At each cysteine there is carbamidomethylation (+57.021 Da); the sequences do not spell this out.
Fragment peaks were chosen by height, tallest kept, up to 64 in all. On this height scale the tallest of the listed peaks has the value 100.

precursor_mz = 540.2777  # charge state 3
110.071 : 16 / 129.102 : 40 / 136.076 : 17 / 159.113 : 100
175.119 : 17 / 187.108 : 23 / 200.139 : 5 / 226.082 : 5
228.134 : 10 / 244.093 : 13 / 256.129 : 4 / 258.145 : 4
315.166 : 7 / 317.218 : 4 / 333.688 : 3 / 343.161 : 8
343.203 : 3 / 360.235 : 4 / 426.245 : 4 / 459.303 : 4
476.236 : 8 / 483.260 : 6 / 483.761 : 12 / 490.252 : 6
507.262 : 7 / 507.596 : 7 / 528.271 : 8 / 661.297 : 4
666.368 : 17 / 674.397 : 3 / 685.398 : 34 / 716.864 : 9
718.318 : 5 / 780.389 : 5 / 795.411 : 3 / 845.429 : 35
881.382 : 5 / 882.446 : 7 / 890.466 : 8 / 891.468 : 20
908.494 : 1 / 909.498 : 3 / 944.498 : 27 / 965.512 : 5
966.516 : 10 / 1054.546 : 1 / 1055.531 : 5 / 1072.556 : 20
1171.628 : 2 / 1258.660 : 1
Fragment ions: y1 (175.119), y3 (360.235), y4 (459.303), y6 (685.398), y6 2+ (343.203), y7 (845.429), y8 (944.498), y9 (1072.556), y10 (1171.628), y11 (1258.660), y13 2+ (716.864), b2 (187.108), y9-H2O (1054.546), y9-NH3 (1055.531), y9-NH3 2+ (528.271), b3-H2O (256.129), b4-H2O (343.161), a2 (159.113), VQ-CO internal (200.139), VQ internal (228.134), SVQ internal (315.166)
Assignment: SVSSSVQVCPEVGKR 99%
Chemical formula: C66H115N21O24S; Calculated mass: 1617.8145 Da; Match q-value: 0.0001; Protein match: Putative RNA polymerase II subunit B1 CTD phosphatase RPAP2 (RPAP2, Q8IXW5); Location: 350-364

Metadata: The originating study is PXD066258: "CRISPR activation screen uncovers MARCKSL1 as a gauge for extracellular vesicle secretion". Organism of origin: Homo sapiens. The study asks how cells balance plasma membrane budding and late endosome fusion in extracellular vesicle release, following up a CRISPRa screen that identified MARCKSL1 as a regulator of CD63 surface display. These runs are gel bands from TurboID proximity biotinylation pull-downs used to find MARCKSL1 interaction partners in human cells. Enzymatic digestion was performed using trypsin. MS2 fragmentation method: HCD.